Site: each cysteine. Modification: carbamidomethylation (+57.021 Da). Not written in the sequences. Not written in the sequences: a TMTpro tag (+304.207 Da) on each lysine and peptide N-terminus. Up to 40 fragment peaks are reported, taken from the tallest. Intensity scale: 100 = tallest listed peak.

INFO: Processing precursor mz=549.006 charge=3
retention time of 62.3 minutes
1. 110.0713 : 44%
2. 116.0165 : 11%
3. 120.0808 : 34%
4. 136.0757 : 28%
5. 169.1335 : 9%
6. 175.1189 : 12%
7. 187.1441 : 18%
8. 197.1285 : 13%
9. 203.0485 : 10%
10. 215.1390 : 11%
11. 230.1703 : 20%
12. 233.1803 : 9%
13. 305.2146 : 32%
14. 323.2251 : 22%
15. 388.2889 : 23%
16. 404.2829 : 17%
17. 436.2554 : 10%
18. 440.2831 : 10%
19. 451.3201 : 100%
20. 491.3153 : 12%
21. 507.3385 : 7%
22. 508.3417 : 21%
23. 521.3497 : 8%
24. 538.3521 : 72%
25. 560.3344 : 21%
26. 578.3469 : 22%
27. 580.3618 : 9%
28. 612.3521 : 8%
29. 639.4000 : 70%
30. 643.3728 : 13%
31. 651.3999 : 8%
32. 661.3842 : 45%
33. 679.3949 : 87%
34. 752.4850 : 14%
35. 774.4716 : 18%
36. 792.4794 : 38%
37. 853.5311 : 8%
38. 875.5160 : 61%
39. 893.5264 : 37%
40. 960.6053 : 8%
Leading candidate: VSSTLTLTSK
Match probability: 99%
Mods: only the fixed ones | Molecular formula: C60[13C]14H131N13[15N]4O23 | Intensity explained: 69% | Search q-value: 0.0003 | Taxon: Rattus norvegicus | Order not fixed by the main ion series: none
What each peak is:
- internal TL-CO, 187.1441
- internal TL-H2O, 197.1285
- internal TL, 215.1390
- whole tag, 305.2146
- b1, 404.2829
- y1, 451.3201
- b2, 491.3153
- y2, 538.3521
- b3-H2O, 560.3344
- b3, 578.3469
- y3, 639.4000
- a4, 651.3999
- b4-H2O, 661.3842
- b4, 679.3949
- y4, 752.4850
- b5-H2O, 774.4716
- b5, 792.4794
- y5, 853.5311
- b6-H2O, 875.5160
- b6, 893.5264

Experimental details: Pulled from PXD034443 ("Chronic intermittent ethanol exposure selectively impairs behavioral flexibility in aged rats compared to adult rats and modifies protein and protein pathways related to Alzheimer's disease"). In terms of species, the sample is from Rattus norvegicus. Sample details: material: hippocampus; time: young adult (8 weeks old at start); tmt mix: ethanol gavage and water gavage rats; fraction: 15. Proteins were proteolysed with trypsin. Recorded on Q Exactive HF.